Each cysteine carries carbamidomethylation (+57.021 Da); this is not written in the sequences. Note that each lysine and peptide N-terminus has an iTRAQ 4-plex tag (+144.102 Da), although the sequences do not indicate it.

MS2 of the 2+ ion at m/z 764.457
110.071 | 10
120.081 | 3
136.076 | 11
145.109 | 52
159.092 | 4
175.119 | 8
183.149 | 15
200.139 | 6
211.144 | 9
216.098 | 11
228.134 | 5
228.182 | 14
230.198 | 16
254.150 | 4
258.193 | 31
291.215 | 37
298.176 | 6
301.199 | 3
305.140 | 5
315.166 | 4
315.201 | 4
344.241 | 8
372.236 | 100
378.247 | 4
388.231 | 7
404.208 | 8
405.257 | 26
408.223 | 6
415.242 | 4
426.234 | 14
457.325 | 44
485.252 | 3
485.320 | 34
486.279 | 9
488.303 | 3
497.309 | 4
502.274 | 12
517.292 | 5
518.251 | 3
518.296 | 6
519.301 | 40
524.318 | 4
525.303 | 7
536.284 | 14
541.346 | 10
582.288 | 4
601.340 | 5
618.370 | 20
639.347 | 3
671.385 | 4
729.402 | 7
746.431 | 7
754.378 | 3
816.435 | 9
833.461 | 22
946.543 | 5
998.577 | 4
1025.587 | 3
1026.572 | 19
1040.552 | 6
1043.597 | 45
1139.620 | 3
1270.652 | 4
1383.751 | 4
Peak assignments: y1 at 291.215; y2 at 405.257; y3 at 519.301; y4 at 618.370; y5 at 746.431; y6 at 833.461; y7 at 946.543; y8 at 1043.597; b1 at 258.193; b2 at 372.236; b3 at 485.320; y2-17 at 388.231; y3-17 at 502.274; y4-17 at 601.340; y5-17 at 729.402; y6-17 at 816.435; y8-18 at 1025.587; y8-17 at 1026.572; a1 at 230.198; a2 at 344.241; a3 at 457.325; internal IP-28 at 183.149; internal NI-28 at 200.139; internal IP at 211.144; internal SQ at 216.098; internal NI at 228.134; internal PIS at 298.176; internal SQV at 315.166; internal PISQ at 426.234; internal PISQV at 525.303; internal PISQVN at 639.347; intact tag at 145.109
What it could be: {"LNIPISQVNNK": "99%"}
Theoretical neutral mass: 1526.9024 Da
From protein: Sodium/potassium-transporting ATPase subunit alpha-4 (Atp1a4, Q9WV27)
Protein positions: 657-667
Taxon: Mus musculus
Observed mass: 1526.899 Da

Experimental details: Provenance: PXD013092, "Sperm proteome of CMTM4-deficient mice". Material from Mus musculus was analysed. The sample: material: sperm; itraq mix: Cmtm4 knockout and wild type. Protease used: trypsin. Instrument = Q Exactive.